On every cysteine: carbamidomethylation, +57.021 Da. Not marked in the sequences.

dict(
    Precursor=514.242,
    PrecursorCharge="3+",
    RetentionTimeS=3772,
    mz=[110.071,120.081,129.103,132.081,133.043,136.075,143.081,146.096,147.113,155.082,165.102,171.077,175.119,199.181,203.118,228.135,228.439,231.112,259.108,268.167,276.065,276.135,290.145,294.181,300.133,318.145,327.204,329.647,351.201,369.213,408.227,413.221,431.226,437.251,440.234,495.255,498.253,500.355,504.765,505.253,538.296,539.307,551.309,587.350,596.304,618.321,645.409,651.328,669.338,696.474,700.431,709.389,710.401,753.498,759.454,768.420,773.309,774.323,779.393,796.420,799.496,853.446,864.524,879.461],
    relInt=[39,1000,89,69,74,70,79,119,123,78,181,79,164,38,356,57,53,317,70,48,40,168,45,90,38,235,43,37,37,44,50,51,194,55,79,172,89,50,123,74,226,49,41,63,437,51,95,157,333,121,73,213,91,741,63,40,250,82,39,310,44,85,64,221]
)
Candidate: PGLTECDVMTYVR, 99%
Mods: only the fixed ones
Calculated mass: 1539.7062 Da
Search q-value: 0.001
Organism: Rattus norvegicus
Assigned peaks:
ion	m/z
C(cam) immonium	133.043
Y immonium	136.075
b2	155.082
y1	175.119
b3	268.167
b4-18	351.201
b4	369.213
y3	437.251
b5	498.253
y4	538.296
y5-18	651.328
y5	669.338
y6	768.420
b7	773.309

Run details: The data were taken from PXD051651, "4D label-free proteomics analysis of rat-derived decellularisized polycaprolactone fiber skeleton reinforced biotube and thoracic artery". The sample was taken from Rattus norvegicus. Sample conditions: material: decellularized polycaprolactone fiber reinforced biotube. Digest: trypsin. Data were collected with HCD fragmentation on Orbitrap Fusion.